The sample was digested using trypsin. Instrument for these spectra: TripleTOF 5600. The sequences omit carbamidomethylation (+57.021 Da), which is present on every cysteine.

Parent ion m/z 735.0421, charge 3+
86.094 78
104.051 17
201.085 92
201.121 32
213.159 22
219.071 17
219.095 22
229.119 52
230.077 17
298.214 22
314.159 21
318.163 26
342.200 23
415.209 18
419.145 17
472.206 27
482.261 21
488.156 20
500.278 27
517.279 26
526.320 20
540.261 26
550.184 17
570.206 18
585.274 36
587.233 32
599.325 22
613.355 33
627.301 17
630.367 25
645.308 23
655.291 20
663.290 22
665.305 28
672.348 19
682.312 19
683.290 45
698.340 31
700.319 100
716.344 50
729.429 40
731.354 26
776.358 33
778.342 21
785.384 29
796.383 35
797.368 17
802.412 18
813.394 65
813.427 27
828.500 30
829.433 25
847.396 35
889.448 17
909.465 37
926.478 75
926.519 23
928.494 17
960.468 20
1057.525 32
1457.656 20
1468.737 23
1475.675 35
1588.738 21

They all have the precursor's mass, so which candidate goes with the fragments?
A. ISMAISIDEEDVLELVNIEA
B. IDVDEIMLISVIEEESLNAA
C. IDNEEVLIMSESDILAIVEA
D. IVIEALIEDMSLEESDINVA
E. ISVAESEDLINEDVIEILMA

Candidate C, IDNEEVLIMSESDILAIVEA. Matched b and y ion counts: 3 for A, 1 for B, 10 for C, 2 for D and 4 for E.

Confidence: near certain, 99%
Peak labels: 86.09 -> immonium L/I, 104.05 -> immonium M, 201.09 -> y(2)-H2O, 201.12 -> a(2), 213.16 -> int(VL), 219.10 -> y(2), 229.12 -> b(2), 230.08 -> int(DN), 298.21 -> int(ILA), 318.16 -> y(3), 342.20 -> int(EVL), 472.21 -> b(4), 682.31 -> b(6)-H2O, 683.29 -> b(6)-NH3, 700.32 -> b(6), 796.38 -> b(7)-NH3, 813.39 -> b(7), 909.47 -> b(8)-NH3, 926.48 -> b(8), 1057.53 -> b(9), 1457.66 -> b(13)-H2O, 1475.68 -> b(13), 1588.74 -> b(14)